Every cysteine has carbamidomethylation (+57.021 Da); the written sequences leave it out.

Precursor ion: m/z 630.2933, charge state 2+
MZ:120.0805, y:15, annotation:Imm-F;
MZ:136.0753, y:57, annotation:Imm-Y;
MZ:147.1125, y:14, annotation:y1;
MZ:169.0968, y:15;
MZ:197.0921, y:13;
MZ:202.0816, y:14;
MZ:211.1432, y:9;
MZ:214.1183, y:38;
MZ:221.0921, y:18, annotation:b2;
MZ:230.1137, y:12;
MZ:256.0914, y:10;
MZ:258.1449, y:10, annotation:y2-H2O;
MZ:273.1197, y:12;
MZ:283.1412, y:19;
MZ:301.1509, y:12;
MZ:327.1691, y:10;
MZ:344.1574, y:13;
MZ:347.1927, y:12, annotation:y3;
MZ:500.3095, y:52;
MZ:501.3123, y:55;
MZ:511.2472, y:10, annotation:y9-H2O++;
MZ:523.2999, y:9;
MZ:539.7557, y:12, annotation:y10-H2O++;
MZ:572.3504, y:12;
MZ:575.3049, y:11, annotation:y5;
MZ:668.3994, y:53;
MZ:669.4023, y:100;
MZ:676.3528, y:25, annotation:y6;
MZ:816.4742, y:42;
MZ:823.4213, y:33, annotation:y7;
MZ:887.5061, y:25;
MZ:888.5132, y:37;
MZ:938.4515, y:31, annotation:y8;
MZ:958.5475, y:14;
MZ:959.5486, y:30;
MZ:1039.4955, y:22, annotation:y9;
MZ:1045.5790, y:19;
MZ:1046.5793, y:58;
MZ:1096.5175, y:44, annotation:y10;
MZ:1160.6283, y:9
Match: YGTDFTDLAEK, very strong
Modifications: none
Molecular formula: C56H82N12O21
Calculated mass: 1258.5717 Da
Precursor mass error: +0.2 ppm
Protein's organism: Toxoplasma gondii
Observed mass: 1258.572 Da
Order not fixed by the main ion series: D7-L8, A9-E10

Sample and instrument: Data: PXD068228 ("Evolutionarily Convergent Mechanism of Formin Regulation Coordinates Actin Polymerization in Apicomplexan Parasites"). Organism(s): Toxoplasma gondii ME49. Sample conditions: strain: ME49; extract: in-gel tryptic digest. Enzyme used for proteolysis: trypsin. Note that the instrument was Orbitrap Eclipse.